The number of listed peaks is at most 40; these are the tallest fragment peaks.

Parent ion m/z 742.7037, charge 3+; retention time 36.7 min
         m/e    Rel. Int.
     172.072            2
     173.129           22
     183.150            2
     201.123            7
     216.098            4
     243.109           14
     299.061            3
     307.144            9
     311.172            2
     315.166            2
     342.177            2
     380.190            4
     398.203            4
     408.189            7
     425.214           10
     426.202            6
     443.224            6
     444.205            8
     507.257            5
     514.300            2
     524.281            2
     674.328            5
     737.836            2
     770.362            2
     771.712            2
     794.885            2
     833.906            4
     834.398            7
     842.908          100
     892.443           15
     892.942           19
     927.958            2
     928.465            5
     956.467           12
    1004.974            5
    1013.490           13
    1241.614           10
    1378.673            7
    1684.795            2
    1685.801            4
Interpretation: SLNGAVPLGSNAREESSIHC[Carbamidomethyl]K (90%)
Modified residues: carbamidomethylation on C20
Theoretical neutral mass: 2225.0859 Da
Mass error: +1.5 ppm
Explained intensity: 79%
Bonds covered: 8 of 20
Source protein: Activity-dependent neuroprotector homeobox protein (ADNP, Q9H2P0)
Neutral mass: 2225.089 Da
Interpreted peaks: internal-NG = 172.072; a2 = 173.129; b2 = 201.123; internal-NGA = 243.109; y2 = 307.144; b3 = 315.166; internal-NGAV = 342.177; b5-H2O = 425.214; b5-NH3 = 426.202; b5 = 443.224; y3 = 444.205; b6-H2O = 524.281; y13 2+ = 737.836; y15-H2O 2+ = 833.906; y15-NH3 2+ = 834.398; y15 2+ = 842.908; y16 2+ = 892.443; y16 2+ M+1 = 892.942; y17 2+ = 927.958; y18 2+ = 956.467; y19-NH3 2+ = 1004.974; y19 2+ = 1013.490; y15 = 1684.795

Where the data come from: Sample organism: Homo sapiens. Recorded for this sample: strain: U2OS; treatment: untreated; time: 0 h; extract: His10-SUMO-2 conjugate purification (denaturing). Proteolysis was carried out with trypsin. The fragments were produced by HCD.